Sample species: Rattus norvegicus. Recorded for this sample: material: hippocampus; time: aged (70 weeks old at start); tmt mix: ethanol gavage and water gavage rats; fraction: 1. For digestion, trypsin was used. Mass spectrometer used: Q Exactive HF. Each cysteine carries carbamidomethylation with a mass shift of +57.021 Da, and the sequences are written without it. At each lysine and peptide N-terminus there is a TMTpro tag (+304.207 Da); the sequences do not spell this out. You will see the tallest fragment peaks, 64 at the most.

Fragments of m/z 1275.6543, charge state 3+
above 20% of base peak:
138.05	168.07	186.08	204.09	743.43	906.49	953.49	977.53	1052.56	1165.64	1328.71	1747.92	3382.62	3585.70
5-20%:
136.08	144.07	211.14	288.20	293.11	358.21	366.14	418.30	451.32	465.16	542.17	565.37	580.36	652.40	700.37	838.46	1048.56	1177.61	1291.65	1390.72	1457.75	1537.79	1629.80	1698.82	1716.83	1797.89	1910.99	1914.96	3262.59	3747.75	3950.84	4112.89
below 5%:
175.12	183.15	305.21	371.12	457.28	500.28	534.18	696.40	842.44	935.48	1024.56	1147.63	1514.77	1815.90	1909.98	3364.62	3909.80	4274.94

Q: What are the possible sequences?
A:
* LFSGEDVLYEGDSVVYPLFVNEAAYYEK: 0.99

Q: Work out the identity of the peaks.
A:
1165.64	b8
1052.56	b7
953.49	b6
1328.71	b9
743.43	y3
1747.92	y12
906.49	y4
977.53	y5
1457.75	b10
1291.65	y8
1048.56	y6
451.32	y1
580.36	y2
136.08	immonium Y
1390.72	y9
1716.83	b13
1914.96	b15
358.21	internal PLF
293.11	internal YE
838.46	b5
565.37	b2
1177.61	y7
418.30	b1
211.14	internal PL
1698.82	b13-H2O
1797.89	b14-H2O
1629.80	b12
1910.99	y13
1537.79	y10
652.40	b3
465.16	internal YEGD
700.37	internal PLFVNE
1024.56	a7
1815.90	b14
457.28	internal PLFV
1514.77	b11
183.15	internal PL-CO
1147.63	b8-H2O
305.21	intact tag
935.48	b6-H2O

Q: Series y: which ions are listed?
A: y1, y2, y3, y4, y5, y6, y7, y8, y9, y10, y12 and y13.

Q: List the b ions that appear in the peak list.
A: b1, b2, b3, b5, b6, b7, b8, b9, b10, b11, b12, b13, b14 and b15.

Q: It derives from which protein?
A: N-acyl-aromatic-L-amino acid amidohydrolase (carboxylate-forming) (Acy3, Q5M876), residues 264 to 291.

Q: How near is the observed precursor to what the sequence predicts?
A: From the calculated m/z, 1275.6529, an error of +1.1 ppm follows.